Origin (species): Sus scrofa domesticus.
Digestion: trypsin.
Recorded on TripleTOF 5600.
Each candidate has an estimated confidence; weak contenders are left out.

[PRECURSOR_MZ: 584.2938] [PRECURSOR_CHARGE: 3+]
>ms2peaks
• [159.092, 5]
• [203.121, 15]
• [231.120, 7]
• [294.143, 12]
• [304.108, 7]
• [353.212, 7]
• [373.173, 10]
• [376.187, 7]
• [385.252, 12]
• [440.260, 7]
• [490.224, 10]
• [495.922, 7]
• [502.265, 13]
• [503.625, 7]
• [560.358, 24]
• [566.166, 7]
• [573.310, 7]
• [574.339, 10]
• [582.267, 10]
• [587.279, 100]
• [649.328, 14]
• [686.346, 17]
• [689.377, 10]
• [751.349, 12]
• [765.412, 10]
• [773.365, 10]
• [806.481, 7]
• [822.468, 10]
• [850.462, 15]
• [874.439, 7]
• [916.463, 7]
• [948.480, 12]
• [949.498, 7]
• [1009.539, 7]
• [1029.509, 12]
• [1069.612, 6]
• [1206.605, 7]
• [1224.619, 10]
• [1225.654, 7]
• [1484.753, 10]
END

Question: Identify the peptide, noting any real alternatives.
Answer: VMASLFLDTSVPGEER [99%]

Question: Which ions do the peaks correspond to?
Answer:
* 490.224 = y4
* 587.279 = y5
* 294.143 = y5(2+)
* 686.346 = y6
* 773.365 = y7
* 874.439 = y8
* 231.120 = b2
* 502.265 = b5
* 649.328 = b6
* 203.121 = a2
* 376.187 = int. FLD

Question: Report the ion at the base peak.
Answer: The peak at m/z 587.279 is assigned to y5, which represents the last 5 residues (PGEER), charge 1+.